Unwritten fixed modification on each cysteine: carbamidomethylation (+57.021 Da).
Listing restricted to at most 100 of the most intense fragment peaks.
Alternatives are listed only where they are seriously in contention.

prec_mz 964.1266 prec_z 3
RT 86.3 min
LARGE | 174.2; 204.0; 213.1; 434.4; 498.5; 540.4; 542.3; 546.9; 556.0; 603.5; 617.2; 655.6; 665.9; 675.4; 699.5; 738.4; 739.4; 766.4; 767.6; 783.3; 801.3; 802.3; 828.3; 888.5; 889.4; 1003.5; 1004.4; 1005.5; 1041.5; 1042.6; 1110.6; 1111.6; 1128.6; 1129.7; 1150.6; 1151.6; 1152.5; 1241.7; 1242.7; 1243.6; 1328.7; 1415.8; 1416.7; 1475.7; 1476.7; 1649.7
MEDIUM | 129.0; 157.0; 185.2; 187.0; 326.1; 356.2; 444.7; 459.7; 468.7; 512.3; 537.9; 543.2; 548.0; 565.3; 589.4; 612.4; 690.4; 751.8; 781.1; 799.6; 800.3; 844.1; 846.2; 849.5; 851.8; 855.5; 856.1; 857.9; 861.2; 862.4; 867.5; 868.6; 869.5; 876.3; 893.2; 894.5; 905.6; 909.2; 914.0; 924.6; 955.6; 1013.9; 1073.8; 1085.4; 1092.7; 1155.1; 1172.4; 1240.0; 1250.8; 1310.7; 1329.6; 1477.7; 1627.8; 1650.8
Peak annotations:
y5: 617.2
y7 +PS: 801.3
y8 +S: 888.5
y9 +D: 1003.5
y10 +F: 1150.6
y13 +PDI: 1475.7
y13 2+: 738.4
y15 +SS: 1649.7
b7: 766.4
b8 +T: 867.5
b8 2+: 434.4
b10 +SS: 1041.5
b11 +S: 1128.6
b12 +L: 1241.7
b13 +S: 1328.7
b14 +S: 1415.8
b16 +PD: 1627.8
b24 2+: 1250.8
b8-H2O: 849.5
b14-H2O 2+: 699.5
b11-H2O or y21-H2O 2+: 1110.6
y7 M+1: 802.3
y8 M+1: 889.4
y9 M+1: 1004.4
b10 M+1: 1042.6
b11 M+1: 1129.7
y10 M+1: 1151.6
b12 M+1: 1242.7
b13 M+1: 1329.6
b14 M+1: 1416.7
y13 M+1: 1476.7
y15 M+1: 1650.8
Best hit: RPPSQSLTSSSLSSPDIFDSPSPEEDK (confidence 0.99)
Chemical formula: C122H192N32O49 | Theoretical neutral mass: 2889.3516 Da | Intensity explained: 51% | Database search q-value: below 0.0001 | Protein: SH3 domain-containing kinase-binding protein 1 (SH3KBP1, Q96B97) | Protein positions: 490-516 | Observed mass: 2889.358 Da

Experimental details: Organism of origin: Homo sapiens. The sample was digested using trypsin. Acquisition: HCD on Orbitrap Eclipse. Expect fragment mass errors of up to 0.5 m/z.